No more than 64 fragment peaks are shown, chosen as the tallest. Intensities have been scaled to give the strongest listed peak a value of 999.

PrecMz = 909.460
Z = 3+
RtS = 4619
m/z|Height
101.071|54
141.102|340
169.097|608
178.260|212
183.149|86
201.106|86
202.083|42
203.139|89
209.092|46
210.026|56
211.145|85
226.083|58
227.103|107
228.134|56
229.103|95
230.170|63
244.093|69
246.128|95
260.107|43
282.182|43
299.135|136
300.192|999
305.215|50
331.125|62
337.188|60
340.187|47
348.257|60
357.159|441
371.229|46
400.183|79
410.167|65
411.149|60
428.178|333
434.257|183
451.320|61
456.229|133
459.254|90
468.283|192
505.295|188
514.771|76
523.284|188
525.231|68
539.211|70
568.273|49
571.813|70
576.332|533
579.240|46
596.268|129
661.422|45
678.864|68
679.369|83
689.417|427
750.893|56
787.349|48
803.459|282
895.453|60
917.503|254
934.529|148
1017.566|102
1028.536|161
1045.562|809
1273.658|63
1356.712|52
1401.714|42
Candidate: (+304.21)-EAALNNQPMQVMAEPSNEPAPAL
How sure: good
Elemental formula: C110[13C]7H189N29[15N]2O39S2; Matched intensity: 79%; From protein: Histone-lysine N-methyltransferase Smyd1 (Smyd1, P97443); Position in protein: 463-485; Species: Mus musculus; Neutral mass: 2725.358 Da; Order not fixed by the main ion series: P8-M9, V11-E14, P15-E18, A22-L23
Annotated peaks: 203.139: y2 +AL, 300.192: y3 +P, 371.229: y4 +A, 468.283: y5 +P, 895.453: y9, 434.257: b1 +(+304.21)-E, 505.295: b2 +A, 576.332: b3 +A, 689.417: b4 +L, 803.459: b5 +N, 917.503: b6 +N, 1045.562: b7 +Q, 1273.658: b9 +PM, 1401.714: b10 +Q, 282.182: y3-H2O, 1028.536: b7-NH3, 661.422: a4, 1017.566: a7, 141.102: int PA-CO, 169.097: int PA, 201.106: int PM-CO, 202.083: int SN, 209.092: int EP-H2O, 226.083: int NE-H2O, 227.103: int EP, 228.134: int LN, 229.103: int PM, 244.093: int NE, 260.107: int MQ, 299.135: int PSN, 331.125: int SNE, 337.188: int PAPA, 357.159: int QPM, 428.178: int EPSN, 456.229: int PMQV, 525.231: int PSNEP, 596.268: int PSNEPA, 101.071: Imm-Q, 305.215: tag ion

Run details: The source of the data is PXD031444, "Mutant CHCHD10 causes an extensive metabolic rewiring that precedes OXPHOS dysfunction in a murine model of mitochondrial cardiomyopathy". The sample was obtained from Mus musculus. Sample details: material: heart. Protease for the digest: trypsin. Acquisition details: instrument Orbitrap Fusion Lumos, fragmentation HCD.